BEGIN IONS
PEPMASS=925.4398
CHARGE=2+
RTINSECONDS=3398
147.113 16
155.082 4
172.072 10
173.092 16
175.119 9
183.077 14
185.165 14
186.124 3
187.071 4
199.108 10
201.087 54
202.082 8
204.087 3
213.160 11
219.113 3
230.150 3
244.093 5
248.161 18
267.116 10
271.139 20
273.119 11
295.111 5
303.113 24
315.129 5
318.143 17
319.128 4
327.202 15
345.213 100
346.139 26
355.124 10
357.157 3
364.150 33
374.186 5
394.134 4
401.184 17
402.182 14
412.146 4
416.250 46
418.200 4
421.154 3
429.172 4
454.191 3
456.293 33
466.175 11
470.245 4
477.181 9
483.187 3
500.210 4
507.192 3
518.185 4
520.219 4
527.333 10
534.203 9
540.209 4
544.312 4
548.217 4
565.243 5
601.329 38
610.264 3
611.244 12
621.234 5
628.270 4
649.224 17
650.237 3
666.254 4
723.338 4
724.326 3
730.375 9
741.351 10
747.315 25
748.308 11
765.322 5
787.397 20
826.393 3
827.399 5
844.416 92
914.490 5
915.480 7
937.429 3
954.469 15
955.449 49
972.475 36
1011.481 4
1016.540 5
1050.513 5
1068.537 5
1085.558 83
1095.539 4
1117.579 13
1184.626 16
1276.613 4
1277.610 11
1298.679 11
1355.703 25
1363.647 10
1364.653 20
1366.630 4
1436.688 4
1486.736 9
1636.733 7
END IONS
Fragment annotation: {"147.113": "y_1+", "248.161": "y_2+", "345.213": "y_3+", "416.250": "y_4+", "544.312": "y_5+", "601.329": "y_6+", "730.375": "y_7+", "787.397": "y_8+", "844.416": "y_9+", "972.475": "y_10+", "1085.558": "y_11+", "1184.626": "y_12+", "1298.679": "y_13+", "1355.703": "y_14+", "1486.736": "y_15+", "201.087": "b_2+", "364.150": "b_3+", "666.254": "b_6+", "765.322": "b_7+", "230.150": "y_2-H2O+", "327.202": "y_3-H2O+", "827.399": "y_9-NH3+", "954.469": "y_10-H2O+", "955.449": "y_10-NH3+", "1068.537": "y_11-NH3+", "183.077": "b_2-H2O+", "346.139": "b_3-H2O+", "477.181": "b_4-H2O+", "534.203": "b_5-H2O+", "649.224": "b_6-NH3+", "747.315": "b_7-H2O+", "173.092": "a_2+", "172.072": "GN internal", "185.165": "VL-CO internal", "187.071": "GE internal", "199.108": "PT internal", "213.160": "VL internal", "244.093": "GGE internal", "267.116": "YM-CO internal", "271.139": "GNV internal", "295.111": "YM internal", "303.113": "MGN internal", "315.129": "EGQ internal", "402.182": "MGNV internal", "466.175": "YMGN internal"}
Likeliest peptide: EAYMGNVLQGGEGQAPTK
Probability: 0.99
Calculated mass: 1848.8676 Da
Precursor error: -1.4 ppm
Explained intensity: 73%
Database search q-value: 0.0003
Protein match: Acetyl-CoA acetyltransferase, mitochondrial (ACAT1, F7CE45)
Position in protein: 88-105
Species: Equus caballus

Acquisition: The sample was obtained from Equus caballus. Digestion enzyme: trypsin. Precursor fragmentation: HCD.